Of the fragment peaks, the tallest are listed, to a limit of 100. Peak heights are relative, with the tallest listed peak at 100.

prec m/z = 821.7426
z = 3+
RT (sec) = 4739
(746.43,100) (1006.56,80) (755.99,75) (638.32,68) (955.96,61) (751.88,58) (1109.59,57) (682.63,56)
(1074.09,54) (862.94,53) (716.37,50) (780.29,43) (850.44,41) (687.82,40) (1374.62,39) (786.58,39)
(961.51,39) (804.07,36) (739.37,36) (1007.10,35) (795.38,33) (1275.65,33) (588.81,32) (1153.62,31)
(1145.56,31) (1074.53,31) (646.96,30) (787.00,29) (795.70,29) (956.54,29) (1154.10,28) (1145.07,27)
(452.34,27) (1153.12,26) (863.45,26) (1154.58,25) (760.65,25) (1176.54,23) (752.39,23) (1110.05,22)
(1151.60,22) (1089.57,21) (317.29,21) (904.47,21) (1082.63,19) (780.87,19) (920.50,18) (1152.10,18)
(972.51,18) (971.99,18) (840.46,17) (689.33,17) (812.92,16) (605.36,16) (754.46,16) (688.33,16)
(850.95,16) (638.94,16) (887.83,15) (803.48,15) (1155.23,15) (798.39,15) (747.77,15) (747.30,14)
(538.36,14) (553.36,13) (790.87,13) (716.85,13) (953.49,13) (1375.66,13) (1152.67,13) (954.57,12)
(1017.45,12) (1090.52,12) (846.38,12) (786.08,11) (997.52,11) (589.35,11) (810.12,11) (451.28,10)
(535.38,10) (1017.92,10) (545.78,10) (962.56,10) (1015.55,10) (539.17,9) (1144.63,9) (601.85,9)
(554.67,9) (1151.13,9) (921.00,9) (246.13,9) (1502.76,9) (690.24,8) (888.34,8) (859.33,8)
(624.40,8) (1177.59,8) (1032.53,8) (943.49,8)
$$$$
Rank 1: [TMTpro]-SDEYDYVVVGAGSAGC[Carbamidomethyl]VLAAR, probability 0.90
Modified residues: a TMTpro tag on the N-terminus and carbamidomethylation on C16 | Calculated mass: 2462.2072 Da | Intensity explained: 31% | Bond coverage: 12 of 20 | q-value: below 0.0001 | Source protein: Choline dehydrogenase (KY5_7983c, A0A291QMQ5) | Organism: Streptomyces formicae
Identified fragments: 746.43 (y_7) | 751.88 (b_11++) | 1109.59 (b_19++) | 1074.09 (b_18++) | 716.37 (b_10++) | 780.29 (b_12++) | 850.44 (b_14-H2O++) | 1374.62 (b_9) | 961.51 (y_10) | 1275.65 (b_8) | 1145.07 (b_20++) | 1176.54 (b_7) | 1089.57 (y_12) | 317.29 (y_3) | 904.47 (y_9) | 689.33 (y_6) | 747.30 (y_7 13C) | 1375.66 (b_9 13C) | 1017.45 (b_17++) | 1090.52 (y_12 13C) | 962.56 (y_10 13C) | 246.13 (y_2) | 1502.76 (b_11) | 690.24 (y_6 13C) | 888.34 (b_15++) | 1177.59 (b_7 13C) | 1032.53 (y_11)

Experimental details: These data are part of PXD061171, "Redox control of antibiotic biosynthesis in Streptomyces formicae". The biological source of the sample is Streptomyces formicae. Experimental condition: material: whole-cell biomass; medium: SFM agar; time: 5 days growth. Protease: trypsin. Instrument and fragmentation method: Orbitrap Eclipse, CID. Fragment tolerance: 0.5 m/z.